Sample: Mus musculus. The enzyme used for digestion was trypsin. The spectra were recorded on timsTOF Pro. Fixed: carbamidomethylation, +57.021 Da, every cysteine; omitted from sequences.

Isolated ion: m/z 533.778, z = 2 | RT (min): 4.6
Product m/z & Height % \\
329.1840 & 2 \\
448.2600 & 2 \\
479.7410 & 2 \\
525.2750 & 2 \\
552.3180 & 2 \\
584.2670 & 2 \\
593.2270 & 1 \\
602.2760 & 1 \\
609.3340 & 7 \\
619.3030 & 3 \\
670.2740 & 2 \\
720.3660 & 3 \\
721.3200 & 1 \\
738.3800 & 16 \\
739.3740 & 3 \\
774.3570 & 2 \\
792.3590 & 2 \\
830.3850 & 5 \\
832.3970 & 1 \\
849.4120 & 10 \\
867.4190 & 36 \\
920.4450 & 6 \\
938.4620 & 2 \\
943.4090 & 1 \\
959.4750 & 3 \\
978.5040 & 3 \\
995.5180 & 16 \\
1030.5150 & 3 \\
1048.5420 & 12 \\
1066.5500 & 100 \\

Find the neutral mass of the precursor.
Neutral mass: 1065.541 Da; formula: (m/z − 1.00728) × 2.

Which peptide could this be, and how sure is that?
1. AKEEGSW[+3.9949]KK: probable, 90%

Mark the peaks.
1066.5500 p+ | 867.4190 y7+ | 738.3800 y6+ | 995.5180 y8+ | 849.4120 y7-H2O+ | 609.3340 y5+ | 920.4450 b8+ | 720.3660 y6-H2O+ | 978.5040 y8-NH3+ | 552.3180 y4+ | 774.3570 b7-H2O+ | 792.3590 b7+ | 525.2750 p-NH3++ | 329.1840 b3+ | 584.2670 b6-H2O+ | 448.2600 y3-NH3+ | 602.2760 b6+